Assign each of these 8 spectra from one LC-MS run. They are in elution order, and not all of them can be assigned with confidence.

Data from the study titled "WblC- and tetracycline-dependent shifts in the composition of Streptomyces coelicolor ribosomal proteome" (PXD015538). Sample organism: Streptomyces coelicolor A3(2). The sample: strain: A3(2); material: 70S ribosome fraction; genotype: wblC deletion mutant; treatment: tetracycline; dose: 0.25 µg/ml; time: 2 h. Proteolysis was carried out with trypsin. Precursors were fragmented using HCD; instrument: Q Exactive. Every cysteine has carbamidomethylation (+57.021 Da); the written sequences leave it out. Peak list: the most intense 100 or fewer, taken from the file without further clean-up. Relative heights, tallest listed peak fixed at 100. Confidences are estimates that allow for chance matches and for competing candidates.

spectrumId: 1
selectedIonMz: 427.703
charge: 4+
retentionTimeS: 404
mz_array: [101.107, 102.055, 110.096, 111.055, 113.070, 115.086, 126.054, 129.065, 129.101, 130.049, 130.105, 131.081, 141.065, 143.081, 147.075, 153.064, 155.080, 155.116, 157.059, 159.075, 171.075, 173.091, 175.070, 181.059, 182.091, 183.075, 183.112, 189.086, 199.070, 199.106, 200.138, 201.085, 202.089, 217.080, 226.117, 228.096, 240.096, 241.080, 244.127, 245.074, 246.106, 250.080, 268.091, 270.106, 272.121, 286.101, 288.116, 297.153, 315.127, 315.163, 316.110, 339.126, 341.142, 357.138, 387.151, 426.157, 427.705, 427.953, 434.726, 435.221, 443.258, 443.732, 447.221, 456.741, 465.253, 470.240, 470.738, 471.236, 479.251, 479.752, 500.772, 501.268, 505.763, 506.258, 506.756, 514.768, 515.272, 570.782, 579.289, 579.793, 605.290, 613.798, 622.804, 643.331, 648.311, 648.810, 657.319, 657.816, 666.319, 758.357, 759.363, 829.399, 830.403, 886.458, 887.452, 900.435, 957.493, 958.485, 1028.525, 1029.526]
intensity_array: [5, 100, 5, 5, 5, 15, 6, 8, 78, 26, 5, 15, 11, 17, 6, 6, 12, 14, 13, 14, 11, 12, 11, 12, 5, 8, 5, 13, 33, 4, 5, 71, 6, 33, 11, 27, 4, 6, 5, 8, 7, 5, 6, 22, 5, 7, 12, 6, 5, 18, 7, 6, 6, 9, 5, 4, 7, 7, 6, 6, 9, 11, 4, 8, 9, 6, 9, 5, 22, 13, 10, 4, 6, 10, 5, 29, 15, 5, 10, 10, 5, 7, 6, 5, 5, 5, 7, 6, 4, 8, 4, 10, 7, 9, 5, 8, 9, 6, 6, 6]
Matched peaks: a1 (101.107), Imm-E (102.055), b2-NH3 (183.112), b2 (200.138), y2-H2O (201.085), y2-H2O 13C (202.089), int. SSA-H2O (228.096), int. SSA (246.106), int. EAA (272.121), y3-H2O (288.116), b3-H2O (297.153), b3 (315.163), int. DEA (316.110), int. DEAA (387.151), parent++++ (427.705), parent++++ 13C (427.953), b8-H2O++ (434.726), b8-NH3++ (435.221), b4 (443.258), b8++ (443.732), b9-H2O++ (470.240), b9-NH3++ (470.738), b9-NH3++ 13C (471.236), b9++ (479.251), b9++ 13C (479.752), b10-H2O++ (505.763), b10-NH3++ (506.258), b10-NH3++ 13C (506.756), b10++ (514.768), b10++ 13C (515.272), b11++ (579.289), b11++ 13C (579.793), b12-H2O++ (613.798), b12++ (622.804), b13-H2O++ (657.319), b13-H2O++ 13C (657.816), b13++ (666.319), b8 (886.458), b9 (957.493), b10 (1028.525), b10 13C (1029.526)
Peptide candidates: {"KADKKDEAAAESSASEA": "99%"}
Explained intensity: 46%

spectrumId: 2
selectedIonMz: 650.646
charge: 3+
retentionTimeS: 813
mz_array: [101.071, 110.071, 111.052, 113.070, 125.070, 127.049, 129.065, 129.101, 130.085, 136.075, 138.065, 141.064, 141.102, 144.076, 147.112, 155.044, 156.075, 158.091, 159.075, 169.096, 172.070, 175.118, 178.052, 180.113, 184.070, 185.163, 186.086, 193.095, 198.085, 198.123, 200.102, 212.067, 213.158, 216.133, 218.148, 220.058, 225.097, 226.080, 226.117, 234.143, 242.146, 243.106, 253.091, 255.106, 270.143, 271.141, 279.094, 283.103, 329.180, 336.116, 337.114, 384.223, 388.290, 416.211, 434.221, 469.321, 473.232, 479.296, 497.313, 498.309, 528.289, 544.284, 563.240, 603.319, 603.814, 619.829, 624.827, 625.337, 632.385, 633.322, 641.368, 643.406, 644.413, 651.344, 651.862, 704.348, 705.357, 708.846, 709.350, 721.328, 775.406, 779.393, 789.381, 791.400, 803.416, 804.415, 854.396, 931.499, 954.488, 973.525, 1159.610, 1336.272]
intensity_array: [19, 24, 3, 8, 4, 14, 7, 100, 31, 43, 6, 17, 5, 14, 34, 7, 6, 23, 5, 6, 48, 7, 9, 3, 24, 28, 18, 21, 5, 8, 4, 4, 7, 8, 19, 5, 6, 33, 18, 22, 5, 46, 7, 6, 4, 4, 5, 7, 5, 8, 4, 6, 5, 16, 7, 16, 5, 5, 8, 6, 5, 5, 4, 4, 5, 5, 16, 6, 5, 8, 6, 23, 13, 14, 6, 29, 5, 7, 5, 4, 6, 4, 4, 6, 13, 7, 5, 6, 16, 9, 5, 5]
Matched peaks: Imm-Q (101.071), y1-H2O (129.101), y1-NH3 (130.085), Imm-Y (136.075), a2 (144.076), y1 (147.112), b2-NH3 (155.044), b2 (172.070), int. GAA (200.102), y2 (218.148), b3-H2O (225.097), b3-NH3 (226.080), b3 (243.106), y3-H2O (329.180), int. GYD (336.116), y4-H2O (416.211), y4 (434.221), y6 (633.322), y7 (704.348), y7 13C (705.357), y14++ (708.846), y14++ 13C (709.350), y8 (803.416), y8 13C (804.415), y17++ (854.396), y9 (931.499), y11 (1159.610)
Peptide candidates: {"NGAAGYDAANNKVAQASEAK": "99%"}
Explained intensity: 48%

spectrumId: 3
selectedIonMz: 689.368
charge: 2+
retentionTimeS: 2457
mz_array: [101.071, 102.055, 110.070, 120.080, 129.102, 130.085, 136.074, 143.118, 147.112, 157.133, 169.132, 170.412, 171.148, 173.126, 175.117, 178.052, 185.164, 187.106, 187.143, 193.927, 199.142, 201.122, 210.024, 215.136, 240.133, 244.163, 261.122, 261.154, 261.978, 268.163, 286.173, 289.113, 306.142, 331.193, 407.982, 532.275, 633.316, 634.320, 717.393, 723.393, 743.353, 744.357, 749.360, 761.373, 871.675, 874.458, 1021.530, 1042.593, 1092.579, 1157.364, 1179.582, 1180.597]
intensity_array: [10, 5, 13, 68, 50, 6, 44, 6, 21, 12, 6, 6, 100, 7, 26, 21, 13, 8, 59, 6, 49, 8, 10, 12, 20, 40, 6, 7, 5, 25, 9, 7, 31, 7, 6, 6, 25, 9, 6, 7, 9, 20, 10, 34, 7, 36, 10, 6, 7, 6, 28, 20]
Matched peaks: Imm-Q (101.071), Imm-F (120.080), y1-H2O (129.102), y1-NH3 (130.085), y1 (147.112), a2 (171.148), int. VS (187.106), b2 (199.142), y2 (244.163), b3-H2O (268.163), b3 (286.173), int. SNS (289.113), int. SAF (306.142), y3 (331.193), y5 (532.275), y6 (633.316), y6 13C (634.320), y7-H2O (743.353), y7-NH3 (744.357), y7 (761.373), y8 (874.458), y9 (1021.530), y10 (1092.579), y11 (1179.582)
Peptide candidates: {"VVSAFLQTSNSPK": "99%"}
Explained intensity: 63%

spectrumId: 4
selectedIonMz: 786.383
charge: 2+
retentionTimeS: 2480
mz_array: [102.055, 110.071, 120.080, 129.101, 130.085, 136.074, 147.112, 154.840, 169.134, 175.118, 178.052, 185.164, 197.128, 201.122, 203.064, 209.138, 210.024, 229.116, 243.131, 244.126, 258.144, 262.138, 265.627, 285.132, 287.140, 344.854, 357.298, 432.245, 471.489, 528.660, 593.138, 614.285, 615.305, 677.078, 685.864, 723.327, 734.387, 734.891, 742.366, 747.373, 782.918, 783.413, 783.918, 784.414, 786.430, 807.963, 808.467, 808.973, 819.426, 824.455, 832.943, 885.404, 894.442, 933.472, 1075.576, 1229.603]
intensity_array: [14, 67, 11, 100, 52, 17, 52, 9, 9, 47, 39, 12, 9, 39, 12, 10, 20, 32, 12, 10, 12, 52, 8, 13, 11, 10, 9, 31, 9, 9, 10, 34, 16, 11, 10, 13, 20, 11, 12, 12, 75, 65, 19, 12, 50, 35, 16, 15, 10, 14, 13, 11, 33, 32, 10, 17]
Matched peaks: Imm-E (102.055), Imm-H (110.071), Imm-F (120.080), y1-H2O (129.101), y1-NH3 (130.085), y1 (147.112), a2 (201.122), b2 (229.116), y2-H2O (244.126), y2 (262.138), y4 (432.245), y11++ (615.305), y7 (747.373), y8 (894.442), y11 (1229.603)
Peptide candidates: {"VENPTHFSVEGIDK": "90%"}
Explained intensity: 41%

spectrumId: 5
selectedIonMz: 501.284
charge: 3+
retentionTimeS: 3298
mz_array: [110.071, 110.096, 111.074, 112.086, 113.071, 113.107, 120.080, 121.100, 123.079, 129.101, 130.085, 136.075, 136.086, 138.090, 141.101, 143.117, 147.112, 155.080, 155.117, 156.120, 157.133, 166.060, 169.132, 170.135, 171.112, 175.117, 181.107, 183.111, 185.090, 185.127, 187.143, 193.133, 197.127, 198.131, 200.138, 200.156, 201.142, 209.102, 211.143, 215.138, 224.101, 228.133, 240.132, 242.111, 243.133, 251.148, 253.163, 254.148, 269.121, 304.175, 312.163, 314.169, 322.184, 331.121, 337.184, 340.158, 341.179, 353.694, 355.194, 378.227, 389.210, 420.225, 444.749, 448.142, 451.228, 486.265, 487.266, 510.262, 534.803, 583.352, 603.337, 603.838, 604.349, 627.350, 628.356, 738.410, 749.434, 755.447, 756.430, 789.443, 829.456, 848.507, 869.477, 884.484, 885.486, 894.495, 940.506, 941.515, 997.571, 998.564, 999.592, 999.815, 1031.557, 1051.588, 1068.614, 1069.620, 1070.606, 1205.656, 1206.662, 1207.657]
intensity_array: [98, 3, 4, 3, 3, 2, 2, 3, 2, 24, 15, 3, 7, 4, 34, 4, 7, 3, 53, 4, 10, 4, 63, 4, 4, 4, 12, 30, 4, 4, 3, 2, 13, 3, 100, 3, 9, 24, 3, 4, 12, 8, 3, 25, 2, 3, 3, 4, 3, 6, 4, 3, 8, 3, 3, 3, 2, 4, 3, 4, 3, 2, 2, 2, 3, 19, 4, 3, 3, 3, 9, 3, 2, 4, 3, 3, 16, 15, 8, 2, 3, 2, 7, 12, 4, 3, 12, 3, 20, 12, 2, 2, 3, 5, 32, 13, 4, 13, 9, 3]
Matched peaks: Imm-R-NH3 (112.086), y1 (175.117), b2-H2O (183.111), b6++ (378.227), b4 (486.265), b4 13C (487.266), b9++ (534.803), b6-NH3 (738.410), b6 (755.447), b7 (884.484), b7 13C (885.486), b9-NH3 (1051.588), b9 (1068.614), b9 13C (1069.620)
Peptide candidates: {"TVRELREALSTAR": "90%"}
Explained intensity: 16%

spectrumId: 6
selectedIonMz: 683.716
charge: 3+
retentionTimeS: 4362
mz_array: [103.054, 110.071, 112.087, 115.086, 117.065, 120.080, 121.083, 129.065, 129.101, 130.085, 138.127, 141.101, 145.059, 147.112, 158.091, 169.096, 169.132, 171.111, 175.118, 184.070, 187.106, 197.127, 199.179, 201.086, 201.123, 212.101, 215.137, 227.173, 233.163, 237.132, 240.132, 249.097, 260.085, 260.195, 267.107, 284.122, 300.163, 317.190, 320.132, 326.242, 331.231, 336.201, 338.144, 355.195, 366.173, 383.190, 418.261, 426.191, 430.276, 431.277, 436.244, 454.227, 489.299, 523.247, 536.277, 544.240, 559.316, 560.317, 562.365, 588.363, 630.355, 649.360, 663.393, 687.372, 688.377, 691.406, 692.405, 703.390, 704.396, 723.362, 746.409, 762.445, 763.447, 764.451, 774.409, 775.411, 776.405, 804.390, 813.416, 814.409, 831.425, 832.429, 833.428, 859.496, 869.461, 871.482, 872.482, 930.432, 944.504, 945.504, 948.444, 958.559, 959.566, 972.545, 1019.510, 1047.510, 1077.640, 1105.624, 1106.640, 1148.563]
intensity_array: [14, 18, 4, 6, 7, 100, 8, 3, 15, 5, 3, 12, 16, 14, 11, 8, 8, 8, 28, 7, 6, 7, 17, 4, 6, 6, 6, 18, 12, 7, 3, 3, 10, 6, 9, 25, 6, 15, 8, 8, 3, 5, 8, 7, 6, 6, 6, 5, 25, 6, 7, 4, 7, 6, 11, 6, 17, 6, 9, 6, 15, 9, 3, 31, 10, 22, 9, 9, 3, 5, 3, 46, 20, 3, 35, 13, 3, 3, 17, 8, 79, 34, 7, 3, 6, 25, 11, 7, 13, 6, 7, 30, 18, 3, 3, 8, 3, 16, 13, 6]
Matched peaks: Imm-H (110.071), Imm-R-NH3 (112.087), int. GS-CO (117.065), Imm-F (120.080), Imm-F 13C (121.083), int. GA (129.065), int. AP-CO (141.101), int. GS (145.059), y1-NH3 (158.091), int. AP (169.096), int. PV-CO (169.132), int. LG (171.111), y1 (175.118), int. PV (197.127), a2 (199.179), int. EA (201.086), b2 (227.173), int. VH (237.132), int. HE-H2O (249.097), int. HE (267.107), y3-NH3 (300.163), y3 (317.190), int. HEA-H2O (320.132), b3 (326.242), int. VVH (336.201), int. HEA (338.144), int. VHE (366.173), y4 (430.276), y4 13C (431.277), y5 (559.316), y5 13C (560.317), b5 (562.365), y6 (630.355), y7 (687.372), y7 13C (688.377), b6 (691.406), b6 13C (692.405), b7 (762.445), b7 13C (763.447), b7 13C2 (764.451), y8 (774.409), y8 13C (775.411), y9-H2O (813.416), y9-NH3 (814.409), y9 (831.425), y9 13C (832.429), y9 13C2 (833.428), b8 (859.496), y10 (944.504), y10 13C (945.504), b9 (958.559), b9 13C (959.566), a10 (1077.640), b10 (1105.624)
Peptide candidates: {"LIVVHEAPVFLGSGAEIAAR": "99%"}
Explained intensity: 71%

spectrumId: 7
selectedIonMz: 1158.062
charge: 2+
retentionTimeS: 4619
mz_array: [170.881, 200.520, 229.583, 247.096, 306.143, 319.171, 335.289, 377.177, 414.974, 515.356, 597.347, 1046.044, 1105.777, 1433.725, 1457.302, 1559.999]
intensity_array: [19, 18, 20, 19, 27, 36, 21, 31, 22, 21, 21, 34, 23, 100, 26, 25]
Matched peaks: b3 (306.143), y3 (319.171), b4 (377.177), y14 (1433.725)
Peptide candidates: {"AAYAAAFSEPQILYSGAIGDGSR": "60%", "other": "40%"}

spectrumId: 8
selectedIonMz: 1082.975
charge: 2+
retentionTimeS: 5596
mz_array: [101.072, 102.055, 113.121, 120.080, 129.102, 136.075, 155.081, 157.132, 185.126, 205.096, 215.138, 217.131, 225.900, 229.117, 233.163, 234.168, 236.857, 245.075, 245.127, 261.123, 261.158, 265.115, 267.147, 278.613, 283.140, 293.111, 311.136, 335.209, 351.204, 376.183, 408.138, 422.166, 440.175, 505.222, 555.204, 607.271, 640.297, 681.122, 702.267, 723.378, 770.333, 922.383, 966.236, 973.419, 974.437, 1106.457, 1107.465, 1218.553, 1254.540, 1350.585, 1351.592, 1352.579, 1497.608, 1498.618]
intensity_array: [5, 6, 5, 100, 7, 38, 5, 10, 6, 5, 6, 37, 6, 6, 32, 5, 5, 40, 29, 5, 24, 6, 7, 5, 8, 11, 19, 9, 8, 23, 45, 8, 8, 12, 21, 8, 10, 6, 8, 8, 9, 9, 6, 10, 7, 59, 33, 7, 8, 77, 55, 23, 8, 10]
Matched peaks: Imm-E (102.055), Imm-F (120.080), Imm-Y (136.075), int. FP-CO (217.131), int. LD (229.117), a2 (233.163), a2 13C (234.168), int. DE (245.075), int. FP (245.127), int. PY (261.123), b2 (261.158), int. EY-CO (265.115), int. YF-CO (283.140), int. EY (293.111), int. YF (311.136), b3 (376.183), int. DEY (408.138), int. EYF-H2O (422.166), int. EYF (440.175), b4 (505.222), int. DEYF (555.204), y8 (922.383), y10 (1106.457), y10 13C (1107.465), y12 (1350.585), y12 13C (1351.592)
Peptide candidates: {"FLDEYFPFPSPYERGADD": "90%"}
Explained intensity: 77%